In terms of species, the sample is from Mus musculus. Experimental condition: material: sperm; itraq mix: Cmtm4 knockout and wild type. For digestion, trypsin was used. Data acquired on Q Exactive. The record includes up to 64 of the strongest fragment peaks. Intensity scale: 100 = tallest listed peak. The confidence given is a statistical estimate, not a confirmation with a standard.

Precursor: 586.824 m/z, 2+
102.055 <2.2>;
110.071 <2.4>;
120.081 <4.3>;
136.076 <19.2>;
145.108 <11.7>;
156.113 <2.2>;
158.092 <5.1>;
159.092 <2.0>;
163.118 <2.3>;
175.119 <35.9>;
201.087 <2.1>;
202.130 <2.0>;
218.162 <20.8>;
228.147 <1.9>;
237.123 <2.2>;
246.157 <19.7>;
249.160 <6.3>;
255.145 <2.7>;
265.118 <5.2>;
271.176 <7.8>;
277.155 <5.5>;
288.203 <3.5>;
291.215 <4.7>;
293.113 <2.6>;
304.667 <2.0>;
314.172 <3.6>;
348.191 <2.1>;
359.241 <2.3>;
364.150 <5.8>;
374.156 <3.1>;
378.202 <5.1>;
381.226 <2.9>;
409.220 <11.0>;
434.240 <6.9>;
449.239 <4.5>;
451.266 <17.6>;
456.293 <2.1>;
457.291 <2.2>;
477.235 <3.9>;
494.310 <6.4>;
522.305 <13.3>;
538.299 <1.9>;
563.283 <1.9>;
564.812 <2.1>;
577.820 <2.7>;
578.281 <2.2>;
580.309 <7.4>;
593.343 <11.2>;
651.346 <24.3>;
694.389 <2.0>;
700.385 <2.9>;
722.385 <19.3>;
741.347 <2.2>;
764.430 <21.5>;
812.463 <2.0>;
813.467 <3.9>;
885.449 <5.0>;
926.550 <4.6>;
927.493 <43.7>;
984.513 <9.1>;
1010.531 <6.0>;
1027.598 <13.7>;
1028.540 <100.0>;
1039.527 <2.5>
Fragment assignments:
y1: 175.119
y2: 288.203
y3: 451.266
y4: 580.309
y5: 651.346
y6: 764.430
y7: 927.493
b1: 246.157
b2: 409.220
b3: 522.305
b4: 593.343
b5: 722.385
b6: 885.449
y1-NH3: 158.092
y2-NH3: 271.176
y3-NH3: 434.240
y4-NH3: 563.283
a1: 218.162
a2: 381.226
a3: 494.310
a5: 694.389
p-H2O²⁺: 577.820
internal AE: 201.087
internal YL-CO: 249.160
internal EY-CO: 265.118
internal YL: 277.155
internal EY: 293.113
internal LAE: 314.172
internal YLA: 348.191
internal AEY: 364.150
internal YLAE: 477.235
imm. E: 102.055
imm. Y: 136.076
whole tag: 145.108
Candidate peptides:
1) [+144.1021]-TYLAEYIR | high
PTMs: an iTRAQ 4-plex tag on the N-terminus; Molecular formula: C52[13C]3H85N12[15N]O15; Calculated mass: 1171.6359 Da; Matched intensity: 64%; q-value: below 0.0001; From protein: Dynein axonemal heavy chain 17 (Dnah17, Q69Z23); Residues: 4096-4103; Taxon: Mus musculus